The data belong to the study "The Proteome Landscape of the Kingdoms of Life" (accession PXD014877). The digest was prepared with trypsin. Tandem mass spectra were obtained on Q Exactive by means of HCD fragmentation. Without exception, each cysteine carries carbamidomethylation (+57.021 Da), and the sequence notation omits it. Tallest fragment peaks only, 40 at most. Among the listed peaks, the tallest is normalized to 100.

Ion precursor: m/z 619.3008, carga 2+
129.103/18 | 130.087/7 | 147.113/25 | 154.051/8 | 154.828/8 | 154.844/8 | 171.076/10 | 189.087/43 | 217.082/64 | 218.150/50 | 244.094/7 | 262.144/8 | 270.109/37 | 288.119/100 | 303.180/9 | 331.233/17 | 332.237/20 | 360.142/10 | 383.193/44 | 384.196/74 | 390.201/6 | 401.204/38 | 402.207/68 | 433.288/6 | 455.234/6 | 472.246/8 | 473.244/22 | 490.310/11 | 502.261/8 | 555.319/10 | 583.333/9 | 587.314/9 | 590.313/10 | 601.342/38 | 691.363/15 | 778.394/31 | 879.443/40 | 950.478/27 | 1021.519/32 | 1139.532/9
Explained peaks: y1 +K (147.113), y3 +QD (390.201), y5 +SL (590.313), y6 +T (691.363), y7 +S (778.394), y8 +T (879.443), y9 +A (950.478), y10 +A (1021.519), b2 +SE (217.082), b3 +A (288.119), y1-18 (129.103), y1-17 (130.087), y10-18(2+) (502.261), b3-18 (270.109), a2 (189.087), internal QD (244.094)
Rank 1: SEAATSTSLQDK (firm, 99%)
Mods: none
Formula: C49H84N14O23
Precursor mass error: +3.0 ppm
Intensity explained: 49%
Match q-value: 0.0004
Protein's organism: Gallus gallus
Neutral mass: 1236.587 Da